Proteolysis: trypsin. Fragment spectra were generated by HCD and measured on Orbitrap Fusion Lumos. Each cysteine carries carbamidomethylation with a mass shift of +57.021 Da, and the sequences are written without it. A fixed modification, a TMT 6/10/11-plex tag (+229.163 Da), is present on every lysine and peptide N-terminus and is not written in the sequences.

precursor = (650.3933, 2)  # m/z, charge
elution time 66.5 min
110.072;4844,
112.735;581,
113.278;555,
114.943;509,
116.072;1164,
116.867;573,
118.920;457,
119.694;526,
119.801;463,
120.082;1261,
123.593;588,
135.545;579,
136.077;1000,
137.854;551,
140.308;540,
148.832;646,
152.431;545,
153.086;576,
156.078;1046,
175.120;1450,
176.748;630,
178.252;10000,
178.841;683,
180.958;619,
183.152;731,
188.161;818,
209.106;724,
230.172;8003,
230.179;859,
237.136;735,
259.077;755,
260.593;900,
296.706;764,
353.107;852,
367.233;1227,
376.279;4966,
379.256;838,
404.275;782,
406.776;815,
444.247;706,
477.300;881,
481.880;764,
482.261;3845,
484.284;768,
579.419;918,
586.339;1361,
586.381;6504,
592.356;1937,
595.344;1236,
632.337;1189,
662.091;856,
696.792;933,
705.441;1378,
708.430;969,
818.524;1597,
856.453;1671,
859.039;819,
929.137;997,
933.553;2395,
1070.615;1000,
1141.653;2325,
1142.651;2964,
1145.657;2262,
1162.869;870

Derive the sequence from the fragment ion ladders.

The precursor sits at m/z 650.3933 with charge 2+, so the neutral mass is 1298.772 Da.

From the C-terminus, the y series, with water plus one proton (19.018) as its origin:
y1 376.279: +357.261 = K(+229.16)
y3 592.356: +216.077 = a gap consistent with D + T, or E + S
y4 705.441: +113.085 = L/I
y5 818.524: +113.083 = L/I
y6 933.553: +115.029 = D
Delta mass, final y ion to intact peptide (MH+): 366.23 = H with the terminal +229.16

b ladder from the N-terminus, baseline proton = 1.007:
b1 367.233: +366.226 = H with the terminal +229.16
b2 482.261: +115.028 = D
b3 595.344: +113.083 = L/I
b4 708.430: +113.086 = L/I
Remaining mass between the last b ion and MH+ - H2O: 573.34 = an unassigned stretch

From these steps alone: HDLL(216.077 Da)K. L stands for leucine or isoleucine, which have the same mass.

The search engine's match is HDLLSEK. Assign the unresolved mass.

SE weighs 216.075, for the gap of 216.077.
Calculated mass 1298.760 Da; observed 1298.772 Da.

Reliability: 95%
Labelled peaks: 230.172 is tag ion | 376.279 is y1 | 110.072 is H immonium | 482.261 is b2 | 933.553 is y6 | 592.356 is y3 | 818.524 is y5 | 705.441 is y4 | 595.344 is b3 | 367.233 is b1 | 708.430 is b4